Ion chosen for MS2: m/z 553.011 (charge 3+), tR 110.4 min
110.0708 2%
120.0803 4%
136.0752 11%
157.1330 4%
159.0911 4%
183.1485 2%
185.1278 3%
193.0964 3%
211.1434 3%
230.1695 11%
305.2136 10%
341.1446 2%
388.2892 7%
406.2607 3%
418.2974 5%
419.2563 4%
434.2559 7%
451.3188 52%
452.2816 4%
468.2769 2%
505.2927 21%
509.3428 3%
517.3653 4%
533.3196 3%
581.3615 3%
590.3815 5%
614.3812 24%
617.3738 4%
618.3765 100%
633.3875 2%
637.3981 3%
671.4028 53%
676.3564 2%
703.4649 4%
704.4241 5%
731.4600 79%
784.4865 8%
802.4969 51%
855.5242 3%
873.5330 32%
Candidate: (+304.21)-EALLAALGYK(+304.21) (99%)
PTMs: a TMTpro tag on the N-terminus and a TMTpro tag on K10; Chemical formula: C65[13C]14H131N13[15N]4O20; Bonds covered: 9 of 9; Protein: Multiple myeloma tumor-associated protein 2 homolog (Mmtag2, Q99LX5); Taxon: Mus musculus; Measured neutral mass: 1656.011 Da
Labelled peaks:
mz,ion
136.0752,imm Y
157.1330,internal AL-28
185.1278,internal AL
305.2136,cleaved tag
406.2607,a1
434.2559,b1
451.3188,y1
505.2927,b2
590.3815,a3
614.3812,y2
618.3765,b3
671.4028,y3
703.4649,a4
731.4600,b4
784.4865,y4
802.4969,b5
855.5242,y5
873.5330,b6

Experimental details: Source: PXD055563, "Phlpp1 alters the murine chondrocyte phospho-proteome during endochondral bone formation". The sample analysed here came from Mus musculus. The sample: material: chondrocytes; extract: total protein (unenriched); fraction: 11. The protein sample was treated with trypsin for digestion. The spectra were recorded on Orbitrap Fusion Lumos.